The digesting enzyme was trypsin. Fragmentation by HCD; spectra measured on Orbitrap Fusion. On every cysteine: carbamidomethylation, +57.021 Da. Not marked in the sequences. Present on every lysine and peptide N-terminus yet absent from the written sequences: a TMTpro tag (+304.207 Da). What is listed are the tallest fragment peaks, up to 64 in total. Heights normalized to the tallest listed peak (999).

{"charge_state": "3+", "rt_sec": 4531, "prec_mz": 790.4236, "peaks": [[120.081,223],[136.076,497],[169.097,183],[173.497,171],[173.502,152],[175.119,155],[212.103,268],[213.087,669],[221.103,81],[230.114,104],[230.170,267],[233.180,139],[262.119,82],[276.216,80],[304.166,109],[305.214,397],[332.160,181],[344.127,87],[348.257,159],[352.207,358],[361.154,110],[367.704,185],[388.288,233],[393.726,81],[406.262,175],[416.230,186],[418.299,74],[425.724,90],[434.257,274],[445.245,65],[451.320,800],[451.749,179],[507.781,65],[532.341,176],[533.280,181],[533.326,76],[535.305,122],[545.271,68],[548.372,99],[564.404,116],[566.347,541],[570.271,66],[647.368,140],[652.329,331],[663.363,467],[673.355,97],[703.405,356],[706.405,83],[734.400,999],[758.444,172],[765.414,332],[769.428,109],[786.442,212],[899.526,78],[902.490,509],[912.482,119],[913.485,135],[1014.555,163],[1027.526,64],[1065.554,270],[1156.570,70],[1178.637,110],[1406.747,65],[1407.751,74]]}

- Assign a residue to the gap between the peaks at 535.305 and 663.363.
  gap=128.058; residue=glutamine (Q); residue mass=128.059

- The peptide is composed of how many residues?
  Number of residues: 15.

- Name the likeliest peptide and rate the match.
  ETQAPAYLIDLM(ox)HDK
Confidence: 99%

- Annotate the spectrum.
  m/z 734.400: b4
m/z 451.320: y1
m/z 566.347: y2
m/z 902.490: b6
m/z 136.076: imm. Y
m/z 663.363: b3
m/z 305.214: cleaved tag
m/z 352.207: y3²⁺
m/z 703.405: y3
m/z 434.257: b1
m/z 1065.554: b7
m/z 212.103: TQ-H2O internal
m/z 786.442: y4-CH4SO
m/z 169.097: AP internal
m/z 332.160: PAY internal
m/z 406.262: a1
m/z 1014.555: y6-CH4SO
m/z 535.305: b2
m/z 1178.637: b8
m/z 230.114: TQ internal
m/z 673.355: PAYLID internal
m/z 425.724: y4²⁺
m/z 706.405: a4
m/z 393.726: y4-CH4SO²⁺
m/z 899.526: y5-CH4SO
m/z 1407.751: b10 M+1
m/z 445.245: PAYL internal
m/z 1406.747: b10

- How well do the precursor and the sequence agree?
  m/z calculated: 790.4271. Resulting error: -4.4 ppm.

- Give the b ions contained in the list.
  b1, b2, b3, b4, b6, b7, b8 and b10.

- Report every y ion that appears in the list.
  y1, y2, y3 and y4.